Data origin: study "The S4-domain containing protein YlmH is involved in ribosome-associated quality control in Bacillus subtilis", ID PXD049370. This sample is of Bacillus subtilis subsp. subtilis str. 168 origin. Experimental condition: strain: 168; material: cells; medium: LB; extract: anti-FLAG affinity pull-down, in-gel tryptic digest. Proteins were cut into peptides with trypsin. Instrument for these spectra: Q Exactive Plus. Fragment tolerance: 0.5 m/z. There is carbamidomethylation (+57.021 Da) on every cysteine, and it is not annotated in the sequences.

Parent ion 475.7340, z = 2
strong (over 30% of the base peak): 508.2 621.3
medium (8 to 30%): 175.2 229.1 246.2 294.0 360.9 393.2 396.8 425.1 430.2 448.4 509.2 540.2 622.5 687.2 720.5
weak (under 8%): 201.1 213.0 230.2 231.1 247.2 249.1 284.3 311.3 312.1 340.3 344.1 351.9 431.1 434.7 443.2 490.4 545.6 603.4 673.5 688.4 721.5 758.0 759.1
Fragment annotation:
175.2,y1
213.0,b2-H2O
229.1,y2-NH3
231.1,b2
246.2,y2
311.3,y5++
360.9,y6++
393.2,y3
443.2,b4
508.2,y4
509.2,y4 isotope
621.3,y5
622.5,y5 isotope
720.5,y6
721.5,y6 isotope
ID: ETVLDM[Oxidation]AR 99%
Molecular formula: C38H67N11O15S
Bonds covered: 6 of 7
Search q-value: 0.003
From protein: Surfactin synthase subunit 1 (srfAA, P27206)
Protein positions: 1722-1729
Order not fixed by the main ion series: E1-T2